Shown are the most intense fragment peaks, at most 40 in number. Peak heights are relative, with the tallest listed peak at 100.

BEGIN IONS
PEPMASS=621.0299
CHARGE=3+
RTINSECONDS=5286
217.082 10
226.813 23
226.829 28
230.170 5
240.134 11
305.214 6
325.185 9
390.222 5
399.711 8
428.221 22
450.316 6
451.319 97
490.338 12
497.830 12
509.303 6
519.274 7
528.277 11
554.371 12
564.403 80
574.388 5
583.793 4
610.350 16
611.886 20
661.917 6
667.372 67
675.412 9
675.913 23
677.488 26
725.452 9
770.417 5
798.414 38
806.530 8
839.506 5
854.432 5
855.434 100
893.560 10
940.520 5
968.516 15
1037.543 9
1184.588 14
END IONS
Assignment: (+304.21)-GFTGMGLSELLK(+304.21) (0.99)
Molecular formula: C72[13C]14H143N15[15N]4O23S | Monoisotopic mass: 1860.0676 Da | Matched intensity: 67% | Cleavages seen: 10 of 11 | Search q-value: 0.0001 | Residues the ladder does not order: G1-F2
Interpreted peaks:
b6 855.434
y1 451.319
y2 564.403
b4 667.372
b5 798.414
y3 677.488
b3 610.350
b7 968.516
b9 1184.588
internal SE 217.082
y5 893.560
b8-H2O 1037.543
y4 806.530
intact tag 305.214
b2 509.303
a5 770.417
a7 940.520

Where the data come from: Protease used: trypsin. These spectra were measured on Orbitrap Fusion Lumos.